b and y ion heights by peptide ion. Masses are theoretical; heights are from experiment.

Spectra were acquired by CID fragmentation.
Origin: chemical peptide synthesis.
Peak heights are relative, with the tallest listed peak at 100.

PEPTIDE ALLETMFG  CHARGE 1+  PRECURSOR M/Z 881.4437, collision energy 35
- 354.148(1%) "y3"
- 427.255(4%) "b4"
- 455.196(4%) "y4"
- 528.303(20%) "b5"
- 584.238(4%) "y5"
- 659.343(87%) "b6"
- 697.323(6%) "y6"
- 806.412(100%) "b7"

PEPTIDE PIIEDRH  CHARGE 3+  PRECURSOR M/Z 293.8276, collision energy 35
- 156.077(42%) "y1"
- 156.593(4%) "y2++"
- 211.144(18%) "b2"
- 214.106(100%) "y3++"
- 278.627(7%) "y4++"
- 312.178(7%) "y2"
- 324.228(6%) "b3"
- 335.169(98%) "y5++"
- 362.703(20%) "b6++"
- 391.711(39%) "y6++"
- 427.205(13%) "y3"
- 453.271(19%) "b4"
- 556.247(6%) "y4"

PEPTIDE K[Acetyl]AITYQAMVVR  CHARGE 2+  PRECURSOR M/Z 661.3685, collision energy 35
- 242.150(22%) "b2"
- 274.187(14%) "y2"
- 355.234(50%) "b3"
- 373.256(21%) "y3"
- 374.205(2%) "b6++"
- 456.282(12%) "b4"
- 504.296(19%) "y4"
- 540.797(3%) "y9++"
- 575.333(22%) "y5"
- 576.316(4%) "y10++"
- 619.345(11%) "b5"
- 703.392(35%) "y6"
- 747.404(9%) "b6"
- 818.441(9%) "b7"
- 866.455(44%) "y7"
- 949.481(11%) "b8"
- 967.503(100%) "y8"
- 1048.550(13%) "b9"
- 1080.587(70%) "y9"
- 1147.618(9%) "b10"
- 1151.624(3%) "y10"